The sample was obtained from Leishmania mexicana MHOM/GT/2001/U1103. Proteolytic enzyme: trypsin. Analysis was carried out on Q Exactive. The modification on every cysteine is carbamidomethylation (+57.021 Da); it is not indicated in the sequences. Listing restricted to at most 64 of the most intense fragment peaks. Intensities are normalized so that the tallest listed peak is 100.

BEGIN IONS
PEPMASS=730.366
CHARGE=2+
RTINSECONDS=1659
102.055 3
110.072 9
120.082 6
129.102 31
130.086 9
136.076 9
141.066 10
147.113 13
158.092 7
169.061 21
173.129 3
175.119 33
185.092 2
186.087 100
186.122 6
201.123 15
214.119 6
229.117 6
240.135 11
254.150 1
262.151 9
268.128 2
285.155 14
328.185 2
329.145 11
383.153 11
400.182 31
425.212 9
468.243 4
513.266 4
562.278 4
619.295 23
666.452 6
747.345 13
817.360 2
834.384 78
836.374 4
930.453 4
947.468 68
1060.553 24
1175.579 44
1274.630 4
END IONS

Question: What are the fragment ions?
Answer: 186.087 b2; 834.384 y7; 947.468 y8; 1175.579 y10; 175.119 y1; 400.182 b4; 1060.553 y9; 619.295 y5; 169.061 b2-NH3; 201.123 internal LS; 285.155 b3; 747.345 y6; 329.145 internal NVD; 383.153 b4-NH3; 425.212 y3; 110.072 immonium H; 136.076 immonium Y; 262.151 y2; 158.092 a2; 214.119 internal NV; 229.117 internal DI; 186.122 internal NV-CO; 513.266 b5; 562.278 y4; 173.129 internal LS-CO; 817.360 y7-NH3; 328.185 internal VDI; 268.128 b3-NH3

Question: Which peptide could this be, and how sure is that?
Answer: ANVDILSQGHYSR, 99%

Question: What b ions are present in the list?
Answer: b2, b3, b4 and b5.

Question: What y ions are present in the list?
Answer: y1, y2, y3, y4, y5, y6, y7, y8, y9 and y10.

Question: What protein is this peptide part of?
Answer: Uncharacterized protein (LmxM_10_0380_1, E8NHQ5), residues 180 to 192; the same sequence is also encoded elsewhere (other genes: 1).